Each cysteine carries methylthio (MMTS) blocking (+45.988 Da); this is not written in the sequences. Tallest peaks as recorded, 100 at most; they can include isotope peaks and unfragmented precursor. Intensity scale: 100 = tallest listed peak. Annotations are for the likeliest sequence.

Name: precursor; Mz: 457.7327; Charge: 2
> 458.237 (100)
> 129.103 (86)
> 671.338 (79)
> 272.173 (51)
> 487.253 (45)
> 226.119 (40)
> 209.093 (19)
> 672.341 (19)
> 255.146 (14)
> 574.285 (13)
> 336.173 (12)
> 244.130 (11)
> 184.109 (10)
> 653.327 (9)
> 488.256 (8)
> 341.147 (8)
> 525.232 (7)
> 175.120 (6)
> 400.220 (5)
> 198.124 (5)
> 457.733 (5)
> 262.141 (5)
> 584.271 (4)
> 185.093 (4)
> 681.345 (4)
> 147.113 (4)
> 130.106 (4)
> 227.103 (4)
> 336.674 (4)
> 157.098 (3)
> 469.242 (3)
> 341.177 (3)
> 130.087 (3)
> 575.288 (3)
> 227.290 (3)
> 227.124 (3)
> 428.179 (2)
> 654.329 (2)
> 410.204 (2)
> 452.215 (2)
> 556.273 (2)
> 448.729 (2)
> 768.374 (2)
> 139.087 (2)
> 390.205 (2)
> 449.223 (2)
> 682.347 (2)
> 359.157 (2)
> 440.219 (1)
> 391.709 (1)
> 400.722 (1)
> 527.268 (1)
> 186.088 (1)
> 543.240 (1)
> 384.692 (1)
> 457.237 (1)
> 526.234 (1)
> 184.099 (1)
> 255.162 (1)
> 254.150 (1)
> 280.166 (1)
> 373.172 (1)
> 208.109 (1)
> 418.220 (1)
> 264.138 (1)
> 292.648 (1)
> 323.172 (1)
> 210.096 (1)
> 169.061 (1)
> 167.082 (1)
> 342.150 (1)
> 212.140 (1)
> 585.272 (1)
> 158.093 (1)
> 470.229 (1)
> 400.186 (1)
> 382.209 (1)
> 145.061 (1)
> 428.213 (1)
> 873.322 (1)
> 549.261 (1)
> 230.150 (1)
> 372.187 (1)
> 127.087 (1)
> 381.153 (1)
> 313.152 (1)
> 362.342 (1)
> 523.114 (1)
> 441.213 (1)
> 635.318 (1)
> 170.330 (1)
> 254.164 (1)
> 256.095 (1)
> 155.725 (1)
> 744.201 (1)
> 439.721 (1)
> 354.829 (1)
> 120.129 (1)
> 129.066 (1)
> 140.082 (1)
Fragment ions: y1 = 147.113, y2 = 262.141, y4 = 487.253, y5 = 574.285, y6 = 671.338, y6++ = 336.173, y7++ = 400.220, b2 = 244.130, b4 = 428.213, b6 = 653.327, y1-H2O = 129.103, y1-NH3 = 130.087, y3-H2O = 372.187, y3-NH3 = 373.172, y4-H2O = 469.242, y4-NH3 = 470.229, y5-H2O = 556.273, y7-NH3++ = 391.709, b2-H2O = 226.119, b2-NH3 = 227.103, b3-H2O = 323.172, b4-H2O = 410.204, b6-H2O = 635.318, precursor-H2O++ = 448.729, precursor-NH3++ = 449.223, precursor++ = 457.733, int(PS-CO) = 157.098, int(PS-H2O) = 167.082, int(PS) = 185.093, int(SPQ) = 313.152, int(PQD) = 341.147, int(SPQD) = 428.179, int(PSPQD) = 525.232, y1-H2O M+1 = 130.106, b2-H2O M+1 = 227.124, y6++ M+1 = 336.674, int(PQD) M+1 = 342.150, y7++ M+1 = 400.722, y4 M+1 = 488.256, int(PSPQD) M+1 = 526.234, y5 M+1 = 575.288, b6 M+1 = 654.329, y6 M+1 = 672.341
Ranking:
#1 DKPSPQDK: 99%
PTMs: none | Elemental formula: C38H63N11O15 | Calculated mass: 913.4505 Da | Bonds covered: 6 of 7 | Order taken from the database: P5-Q6

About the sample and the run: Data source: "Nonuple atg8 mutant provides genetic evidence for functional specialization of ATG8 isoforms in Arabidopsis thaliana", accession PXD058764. The material is from Arabidopsis thaliana. Sample conditions: strain: Col-0; material: seedlings, 7-day-old; extract: streptavidin pull-down of biotinylated proteins, on-bead trypsin digest. Digested with trypsin. MS/MS on Orbitrap Exploris 480, fragmentation by HCD.